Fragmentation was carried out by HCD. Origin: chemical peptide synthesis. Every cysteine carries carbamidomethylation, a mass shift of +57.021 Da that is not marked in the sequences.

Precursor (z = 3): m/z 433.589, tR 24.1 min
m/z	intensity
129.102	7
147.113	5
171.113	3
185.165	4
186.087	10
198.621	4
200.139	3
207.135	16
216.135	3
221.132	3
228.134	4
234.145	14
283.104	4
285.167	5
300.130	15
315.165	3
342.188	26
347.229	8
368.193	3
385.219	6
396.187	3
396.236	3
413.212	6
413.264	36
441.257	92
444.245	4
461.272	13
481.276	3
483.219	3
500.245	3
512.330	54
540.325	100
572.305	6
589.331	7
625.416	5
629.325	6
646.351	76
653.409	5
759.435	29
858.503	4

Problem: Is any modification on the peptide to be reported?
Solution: Nope.

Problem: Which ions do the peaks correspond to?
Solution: y1 +K 147.11, y2 +S 234.15, y3 +L 347.23, y4 +N 461.27, y5 +Q 589.33, y6 +G 646.35, y7 +L 759.44, y8 +V 858.50, b2 +RQ 285.17, b3 +G 342.19, b4 +V 441.26, b4++ 221.13, b5 +V 540.33, b6 +L 653.41, y1-H2O 129.10, y2-H2O 216.14, y4-NH3 444.25, y5-NH3 572.31, y6-NH3 629.33, y6-NH3++ 315.17, a4 413.26, a5 512.33, a6 625.42, internal-LG 171.11, internal-QG 186.09, internal-NL-CO 200.14, internal-NL 228.13, internal-GQN 300.13, internal-LGQN 413.21

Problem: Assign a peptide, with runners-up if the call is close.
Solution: RQGVVLGQNLSK (confidence 99%)

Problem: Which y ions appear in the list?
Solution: y1, y2, y3, y4, y5, y6, y7 and y8.

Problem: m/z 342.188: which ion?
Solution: m/z 342.188 is assigned as b3, that is, the first 3 residues (RQG), charge 1+.

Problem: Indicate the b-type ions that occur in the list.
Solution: b2, b3, b4, b5 and b6.

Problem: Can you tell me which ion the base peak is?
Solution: m/z 540.325 is assigned as b5, that is, the first 5 residues (RQGVV), charge 1+.